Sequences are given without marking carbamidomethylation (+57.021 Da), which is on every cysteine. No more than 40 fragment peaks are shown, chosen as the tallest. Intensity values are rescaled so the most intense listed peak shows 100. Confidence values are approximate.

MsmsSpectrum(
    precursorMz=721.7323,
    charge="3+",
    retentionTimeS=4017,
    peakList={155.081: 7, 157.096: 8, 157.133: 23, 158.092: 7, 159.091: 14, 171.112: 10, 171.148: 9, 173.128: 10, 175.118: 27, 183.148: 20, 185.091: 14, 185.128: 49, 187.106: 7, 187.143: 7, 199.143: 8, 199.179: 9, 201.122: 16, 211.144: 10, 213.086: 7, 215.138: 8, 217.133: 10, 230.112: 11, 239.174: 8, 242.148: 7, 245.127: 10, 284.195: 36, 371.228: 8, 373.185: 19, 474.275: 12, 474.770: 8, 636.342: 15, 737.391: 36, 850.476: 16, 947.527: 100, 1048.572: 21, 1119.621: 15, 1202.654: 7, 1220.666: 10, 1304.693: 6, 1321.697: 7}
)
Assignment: LAVVSPFQTTATPLTYQGLR
Confidence: 0.99
Runners-up: none close
Mods: none
Elemental formula: C99H159N25O29
Mass error: +0.7 ppm
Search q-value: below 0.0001
Order not fixed by the main ion series: L1-A2, V4-Q8, Y16-L19
Ion assignments:
internal-SP-CO	157.096
a2	157.133
y1-NH3	158.092
internal-AV	171.112
internal-VV-CO	171.148
y1	175.118
internal-PL-CO	183.148
internal-SP	185.091
b2	185.128
internal-VS	187.106
internal-LT-CO	187.143
internal-VV	199.143
internal-PL	211.144
internal-LT	215.138
internal-PF-CO	217.133
internal-QT	230.112
internal-PF	245.127
b3	284.195
internal-PFQ	373.185
y5	636.342
y6	737.391
y7	850.476
y8	947.527
y9	1048.572
y10	1119.621
y11-H2O	1202.654
y11	1220.666
y12-NH3	1304.693
y12	1321.697

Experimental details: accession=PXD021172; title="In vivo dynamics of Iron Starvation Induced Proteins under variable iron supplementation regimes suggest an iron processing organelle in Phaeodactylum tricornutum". The sample comes from Phaeodactylum tricornutum. Conditions of this sample: material: cells. Protease: trypsin. The instrument was Q Exactive Plus.